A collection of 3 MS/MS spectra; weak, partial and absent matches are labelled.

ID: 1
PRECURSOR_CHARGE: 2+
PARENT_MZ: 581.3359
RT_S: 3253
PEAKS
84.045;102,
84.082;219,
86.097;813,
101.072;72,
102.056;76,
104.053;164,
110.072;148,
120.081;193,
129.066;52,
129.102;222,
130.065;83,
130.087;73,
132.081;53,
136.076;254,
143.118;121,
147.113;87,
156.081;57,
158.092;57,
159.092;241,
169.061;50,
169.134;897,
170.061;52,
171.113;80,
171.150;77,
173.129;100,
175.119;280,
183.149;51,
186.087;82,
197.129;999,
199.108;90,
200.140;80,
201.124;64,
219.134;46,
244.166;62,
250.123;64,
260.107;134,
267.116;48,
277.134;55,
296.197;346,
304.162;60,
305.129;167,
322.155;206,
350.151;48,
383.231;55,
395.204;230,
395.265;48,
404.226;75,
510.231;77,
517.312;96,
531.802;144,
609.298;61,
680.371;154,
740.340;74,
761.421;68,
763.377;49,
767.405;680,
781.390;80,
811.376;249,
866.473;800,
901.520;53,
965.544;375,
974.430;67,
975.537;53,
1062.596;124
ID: VPVVSYITQR
Match probability: 0.50
Not ruled out: VPVVSYLTQR (0.50)
The I/L forms fit the peaks equally well.
Measured neutral mass: 1160.657 Da
Ions assigned for the leading candidate: 197.129 [b2], 169.134 [a2], 86.097 [Imm-L/I], 866.473 [y7], 767.405 [y6], 965.544 [y8], 296.197 [b3], 175.119 [y1], 136.076 [Imm-Y], 680.371 [y5], 531.802 [y9^2+], 1062.596 [y9], 84.045 [Imm-Q-NH3], 517.312 [y4], 404.226 [y3], 101.072 [Imm-Q], 158.092 [y1-NH3], 383.231 [int(PVVS)], 395.265 [b4]

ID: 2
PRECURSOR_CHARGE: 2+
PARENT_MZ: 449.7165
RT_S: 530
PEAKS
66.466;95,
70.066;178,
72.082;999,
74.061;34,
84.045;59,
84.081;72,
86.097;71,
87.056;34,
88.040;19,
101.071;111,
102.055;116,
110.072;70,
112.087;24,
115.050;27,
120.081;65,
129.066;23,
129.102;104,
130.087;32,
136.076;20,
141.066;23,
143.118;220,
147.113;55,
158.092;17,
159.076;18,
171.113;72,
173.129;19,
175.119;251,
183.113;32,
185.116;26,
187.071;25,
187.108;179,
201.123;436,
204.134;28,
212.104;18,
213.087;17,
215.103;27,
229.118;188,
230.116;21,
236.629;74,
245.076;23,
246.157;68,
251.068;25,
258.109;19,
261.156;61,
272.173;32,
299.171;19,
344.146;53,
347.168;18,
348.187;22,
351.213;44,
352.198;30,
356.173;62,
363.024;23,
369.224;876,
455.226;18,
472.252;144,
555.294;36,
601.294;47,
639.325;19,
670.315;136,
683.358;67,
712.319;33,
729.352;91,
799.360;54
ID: VEDADPPR
Match probability: 0.99
Modified residues: none
Explained intensity: 61%
Source protein: Transglutaminase-like superfamily domain protein (MXAN_5953, Q1CZT3)
Position in protein: 181-188
Organism: Myxococcus xanthus
Measured neutral mass: 897.418 Da
Ions assigned: 72.082 [Imm-V], 369.224 [y3], 201.123 [a2], 175.119 [y1], 229.118 [b2], 70.066 [Imm-P], 670.315 [y6], 102.055 [Imm-E], 84.045 [Imm-E-H2O], 799.360 [y7], 344.146 [b3], 351.213 [y3-H2O], 555.294 [y5], 272.173 [y2], 352.198 [y3-NH3], 187.071 [int(DA)], 112.087 [Imm-R-NH3], 245.076 [int(ED)], 88.040 [Imm-D], 159.076 [int(DA-CO)], 158.092 [y1-NH3], 213.087 [int(DP)]

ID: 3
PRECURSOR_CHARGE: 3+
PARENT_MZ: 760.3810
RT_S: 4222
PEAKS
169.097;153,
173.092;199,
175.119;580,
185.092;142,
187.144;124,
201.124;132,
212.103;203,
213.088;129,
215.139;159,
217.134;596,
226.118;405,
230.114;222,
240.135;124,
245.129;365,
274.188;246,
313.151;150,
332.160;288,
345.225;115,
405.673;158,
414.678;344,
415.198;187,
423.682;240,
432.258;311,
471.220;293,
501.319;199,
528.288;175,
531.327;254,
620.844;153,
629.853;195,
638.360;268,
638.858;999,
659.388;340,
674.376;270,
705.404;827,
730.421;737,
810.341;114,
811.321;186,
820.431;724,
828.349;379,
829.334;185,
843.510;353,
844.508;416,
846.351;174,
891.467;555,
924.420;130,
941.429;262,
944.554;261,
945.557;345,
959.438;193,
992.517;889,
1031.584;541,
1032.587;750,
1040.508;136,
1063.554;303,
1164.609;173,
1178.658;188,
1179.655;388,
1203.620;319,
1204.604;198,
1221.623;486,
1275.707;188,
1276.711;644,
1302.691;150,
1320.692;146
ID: QTGDGGTQTLVGTATADGFQVVR
Match probability: 0.99
Modified residues: none
Explained intensity: 37%
Source protein: Transglutaminase-like superfamily domain protein (MXAN_5953, Q1CZT3)
Position in protein: 139-161
Organism: Myxococcus xanthus
Measured neutral mass: 2278.121 Da
Ions assigned: 992.517 [y9], 705.404 [y6], 820.431 [y7], 175.119 [y1], 891.467 [y8], 1221.623 [y12], 828.349 [b9-H2O], 1203.620 [y12-H2O], 1063.554 [y10], 941.429 [b10-H2O], 274.188 [y2], 230.114 [b2], 212.103 [b2-H2O], 501.319 [y4], 1204.604 [y12-NH3], 959.438 [b10], 829.334 [b9-NH3], 1164.609 [y11], 1302.691 [y13-H2O], 1320.692 [y13], 1040.508 [b11-H2O], 213.088 [b2-NH3]
Looks chimeric with: ATAPFSTLAQVSAVR (2+, m/z 759.92): 173.092 [b2], 345.225 [y3], 432.258 [y4], 531.327 [y5], 659.388 [y6], 730.421 [y7], 843.510 [y8], 944.554 [y9], 1031.584 [y10], 1178.658 [y11], 1275.707 [y12]

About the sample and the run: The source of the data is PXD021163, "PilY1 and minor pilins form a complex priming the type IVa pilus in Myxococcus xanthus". The sample analysed here came from Myxococcus xanthus DK 1622. Digestion enzyme: trypsin. Note that the instrument was Q Exactive.